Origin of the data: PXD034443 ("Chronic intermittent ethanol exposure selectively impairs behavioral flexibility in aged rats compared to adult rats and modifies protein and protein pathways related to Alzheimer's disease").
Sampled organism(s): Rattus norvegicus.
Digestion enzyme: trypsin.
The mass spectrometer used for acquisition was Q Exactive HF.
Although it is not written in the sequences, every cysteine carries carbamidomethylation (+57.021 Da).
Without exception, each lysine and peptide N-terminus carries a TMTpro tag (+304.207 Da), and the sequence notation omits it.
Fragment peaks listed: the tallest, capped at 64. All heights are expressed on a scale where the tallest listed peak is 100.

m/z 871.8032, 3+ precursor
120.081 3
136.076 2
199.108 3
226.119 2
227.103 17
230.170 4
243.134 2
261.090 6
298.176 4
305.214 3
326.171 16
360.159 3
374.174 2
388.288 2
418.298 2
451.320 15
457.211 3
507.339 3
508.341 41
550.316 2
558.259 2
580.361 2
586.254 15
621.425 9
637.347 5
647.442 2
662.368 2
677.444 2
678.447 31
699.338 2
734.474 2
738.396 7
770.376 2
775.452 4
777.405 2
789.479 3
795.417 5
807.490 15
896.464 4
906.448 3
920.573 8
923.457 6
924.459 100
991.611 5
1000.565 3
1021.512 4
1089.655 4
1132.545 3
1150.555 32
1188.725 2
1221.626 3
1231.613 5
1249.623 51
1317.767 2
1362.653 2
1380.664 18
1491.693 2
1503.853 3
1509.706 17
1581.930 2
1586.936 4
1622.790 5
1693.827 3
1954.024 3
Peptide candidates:
- GSTSTGEPEVMELALEGLGK (0.99)
PTMs: only the fixed ones
Molecular formula: C100[13C]14H191N23[15N]4O39S
Calculated monoisotopic mass: 2612.3864 Da
Error: +0.5 ppm
Explained intensity: 88%
Source protein: Nucleolar protein 6 (Nol6, A0A0G2QC27)
Residues: 12-31
Order not fixed by the main ion series: G1-T3
Assignments:
int. EP-CO	199.108
int. EP	227.103
int. EL	243.134
int. ME	261.090
tag ion	305.214
int. PEV	326.171
int. EVM	360.159
int. MEL	374.174
y1	451.320
int. PEVM	457.211
y2	508.341
b3	550.316
int. PEVME	586.254
y3	621.425
b4	637.347
y4	678.447
int. PEVMEL	699.338
b5	738.396
b6-H2O	777.405
y5-H2O	789.479
b6	795.417
y5	807.490
a7	896.464
b7-H2O	906.448
y6	920.573
b7	924.459
y7	991.611
b8	1021.512
b9-H2O	1132.545
b9	1150.555
a10	1221.626
b10-H2O	1231.613
b10	1249.623
b11-H2O	1362.653
b11	1380.664
b12-H2O	1491.693
b12	1509.706
b13	1622.790
b14	1693.827